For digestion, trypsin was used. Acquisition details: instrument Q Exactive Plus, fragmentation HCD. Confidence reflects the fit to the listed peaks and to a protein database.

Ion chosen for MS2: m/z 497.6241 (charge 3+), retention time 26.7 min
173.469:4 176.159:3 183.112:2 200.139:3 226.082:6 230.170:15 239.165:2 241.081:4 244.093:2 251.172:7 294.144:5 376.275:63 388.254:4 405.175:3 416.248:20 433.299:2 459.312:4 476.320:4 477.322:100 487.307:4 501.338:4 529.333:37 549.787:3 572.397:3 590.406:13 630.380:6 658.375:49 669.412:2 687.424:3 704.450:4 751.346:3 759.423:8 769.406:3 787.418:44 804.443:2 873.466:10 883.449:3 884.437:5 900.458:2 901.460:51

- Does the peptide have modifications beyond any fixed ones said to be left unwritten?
  Yes, specifically a TMT 6/10/11-plex tag on the N-terminus and a TMT 6/10/11-plex tag on K8.

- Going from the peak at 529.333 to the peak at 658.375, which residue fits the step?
  Subtraction gives 129.042, which matches the residue mass of glutamate (E) (129.043).

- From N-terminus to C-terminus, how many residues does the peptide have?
  A total of 8 residues.

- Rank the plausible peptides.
  (tmt)-WLEENLTK(tmt) (99%)

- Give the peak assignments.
  y2 477.322, y1 376.275, b5 901.460, b3 658.375, b4 787.418, b2 529.333, b1 416.248, whole tag 230.170, y3 590.406, a5 873.466, a4 759.423, a3 630.380, int EN-H2O 226.082, b5-NH3 884.437, y4 704.450, a1 388.254, a2 501.338, y2-H2O 459.312, y4-NH3 687.424, y3-H2O 572.397, b5-H2O 883.449, b4-H2O 769.406, y2++ 239.165, int EN 244.093

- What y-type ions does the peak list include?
  y1, y2, y3 and y4.

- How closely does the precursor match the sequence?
  Computed m/z 497.6255, giving -2.8 ppm error.

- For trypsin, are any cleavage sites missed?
  There are none.

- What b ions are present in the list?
  b1, b2, b3, b4 and b5.